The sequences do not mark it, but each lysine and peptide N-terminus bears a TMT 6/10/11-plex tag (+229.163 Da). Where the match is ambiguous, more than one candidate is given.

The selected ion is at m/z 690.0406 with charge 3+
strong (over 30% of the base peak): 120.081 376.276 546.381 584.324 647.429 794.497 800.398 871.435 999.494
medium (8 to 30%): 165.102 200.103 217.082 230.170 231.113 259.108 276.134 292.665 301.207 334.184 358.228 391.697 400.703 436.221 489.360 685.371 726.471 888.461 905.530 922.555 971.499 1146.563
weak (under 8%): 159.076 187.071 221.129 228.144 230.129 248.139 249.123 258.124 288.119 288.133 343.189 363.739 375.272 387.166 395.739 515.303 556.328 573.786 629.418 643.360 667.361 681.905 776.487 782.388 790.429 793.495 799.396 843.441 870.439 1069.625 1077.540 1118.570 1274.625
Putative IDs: {"AGPETDAQFQFTGIK": "99%"}
Calculated monoisotopic mass: 2067.1043 Da | Precursor error: -2.1 ppm | Share of listed intensity explained: 82% | Backbone bonds with an ion: 13 of 14 | Order not fixed by the main ion series: P3-E4
Assignments: 376.276 is y1 | 489.360 is y2 | 546.381 is y3 | 647.429 is y4 | 794.497 is y5 | 922.555 is y6 | 1069.625 is y7 | 301.207 is b1 | 358.228 is b2 | 584.324 is b4 | 685.371 is b5 | 800.398 is b6 | 871.435 is b7 | 999.494 is b8 | 1146.563 is b9 | 1274.625 is b10 | 629.418 is y4-H2O | 776.487 is y5-H2O | 905.530 is y6-NH3 | 667.361 is b5-H2O | 782.388 is b6-H2O | 556.328 is a4 | 843.441 is a7 | 971.499 is a8 | 1118.570 is a9 | 159.076 is internal TG | 187.071 is internal DA | 200.103 is internal AQ | 217.082 is internal TD | 221.129 is internal FT-CO | 231.113 is internal FT-H2O | 248.139 is internal QF-CO | 249.123 is internal FT | 276.134 is internal QF | 288.119 is internal TDA | 120.081 is imm(F) | 230.170 is whole tag

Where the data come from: The sample was obtained from Equus caballus. Snap-frozen gluteal muscle in RIPA buffer; FASP trypsin digest; C18 desalting; TMT10 labelling, pooled; OFFGEL fractionation into 12 fractions; EASY-nLC 1200 C18 nano-LC; Q Exactive HF-X, top 20 HCD. Sample conditions: strain: Warmblood; material: gluteus medius muscle; mixed groups: myofibrillar myopathy and control horses in one TMT10 set; extract: RIPA buffer protein extract, tryptic peptides. Protein digestion was performed with trypsin.